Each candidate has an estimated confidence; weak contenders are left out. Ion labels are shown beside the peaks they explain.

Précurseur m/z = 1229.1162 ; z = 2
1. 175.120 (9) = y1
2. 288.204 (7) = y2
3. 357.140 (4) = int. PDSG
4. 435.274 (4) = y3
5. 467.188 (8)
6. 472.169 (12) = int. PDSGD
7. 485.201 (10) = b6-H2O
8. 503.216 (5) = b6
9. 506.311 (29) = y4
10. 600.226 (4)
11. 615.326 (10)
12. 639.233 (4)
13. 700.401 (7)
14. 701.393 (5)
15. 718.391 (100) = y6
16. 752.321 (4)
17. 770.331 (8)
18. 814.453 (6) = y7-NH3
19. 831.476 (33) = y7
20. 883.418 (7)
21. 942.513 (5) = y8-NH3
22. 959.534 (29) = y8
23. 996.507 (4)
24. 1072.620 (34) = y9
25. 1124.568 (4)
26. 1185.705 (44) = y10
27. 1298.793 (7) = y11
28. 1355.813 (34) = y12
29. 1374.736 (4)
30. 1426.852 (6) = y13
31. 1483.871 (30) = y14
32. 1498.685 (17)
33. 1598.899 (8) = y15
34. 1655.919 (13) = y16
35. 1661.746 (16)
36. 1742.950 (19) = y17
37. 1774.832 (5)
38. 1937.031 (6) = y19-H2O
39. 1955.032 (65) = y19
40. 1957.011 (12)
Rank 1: GATGSEPDSGDGAGILLQIPDAFLR
Assignment confidence: confident
Precursor mass error: -0.2 ppm; Bonds covered: 17 of 24; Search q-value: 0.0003; Source protein: Glutamate synthase (NADPH) large chain (gltB1, A0ABY3ZAX9); Taxon: Streptomyces rimosus; Measured neutral mass: 2456.218 Da

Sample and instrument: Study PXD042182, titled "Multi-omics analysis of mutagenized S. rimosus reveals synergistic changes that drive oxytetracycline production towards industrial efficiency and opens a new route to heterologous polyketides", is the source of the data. The sample originates from Streptomyces rimosus subsp. rimosus. Recorded for this sample: material: cells. Cleaved with trypsin. The data come from Q Exactive HF. The software merged each recognised isotope cluster into one peak at charge 1.